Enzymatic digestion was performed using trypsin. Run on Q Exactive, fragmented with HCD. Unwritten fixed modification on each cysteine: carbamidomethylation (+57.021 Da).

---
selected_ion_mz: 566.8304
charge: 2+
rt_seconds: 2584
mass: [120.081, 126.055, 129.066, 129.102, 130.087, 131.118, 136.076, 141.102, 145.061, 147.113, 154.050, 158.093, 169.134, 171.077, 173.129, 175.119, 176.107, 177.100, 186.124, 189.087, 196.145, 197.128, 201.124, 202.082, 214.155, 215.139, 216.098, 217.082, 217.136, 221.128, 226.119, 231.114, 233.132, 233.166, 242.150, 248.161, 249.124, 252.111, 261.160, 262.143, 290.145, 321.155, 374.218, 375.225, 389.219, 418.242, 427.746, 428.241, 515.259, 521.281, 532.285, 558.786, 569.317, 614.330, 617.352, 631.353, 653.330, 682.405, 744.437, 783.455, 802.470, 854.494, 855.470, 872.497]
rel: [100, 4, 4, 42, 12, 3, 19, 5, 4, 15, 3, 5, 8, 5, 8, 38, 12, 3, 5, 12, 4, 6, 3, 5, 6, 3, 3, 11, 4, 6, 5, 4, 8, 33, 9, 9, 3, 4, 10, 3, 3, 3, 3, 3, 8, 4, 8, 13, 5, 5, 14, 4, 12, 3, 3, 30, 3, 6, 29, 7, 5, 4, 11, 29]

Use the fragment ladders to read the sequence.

Precursor (2+) at m/z 566.8304: neutral mass 1131.646 Da.

The y series is read from the C-terminus and starts from water plus a proton (19.018):
y1 175.119: +156.101 = R
y2 290.145: +115.026 = D
y3 418.242: +128.097 = K
y4 532.285: +114.043 = N
y5 631.353: +99.068 = V
y6 744.437: +113.084 = L/I
y7 872.497: +128.060 = Q
From the final y ion to the full peptide (MH+): 260.16 = a gap consistent with F + L/I

The b series goes from the N-terminus, and its starting value is a proton (1.007):
b2 261.160: +260.153 = a gap consistent with F + L/I
b3 389.219: +128.059 = Q

Together the steps give (260.153 Da)QLVNKDR, with each open stretch written as its mass. Leu and Ile weigh the same, so both are written L.

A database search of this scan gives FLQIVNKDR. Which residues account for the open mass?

260.153 = FL (calculated 260.152)
The peptide's calculated mass is 1131.640 Da.

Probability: 99%
Peak identities: 120.081 F immonium, 158.093 y1-NH3, 175.119 y1, 214.155 internal LQ-CO, 233.166 a2, 242.150 internal LQ, 261.160 b2, 290.145 y2, 389.219 b3, 418.242 y3, 427.746 y7-H2O++, 428.241 y7-NH3++, 515.259 y4-NH3, 532.285 y4, 614.330 y5-NH3, 631.353 y5, 744.437 y6, 854.494 y7-H2O, 855.470 y7-NH3, 872.497 y7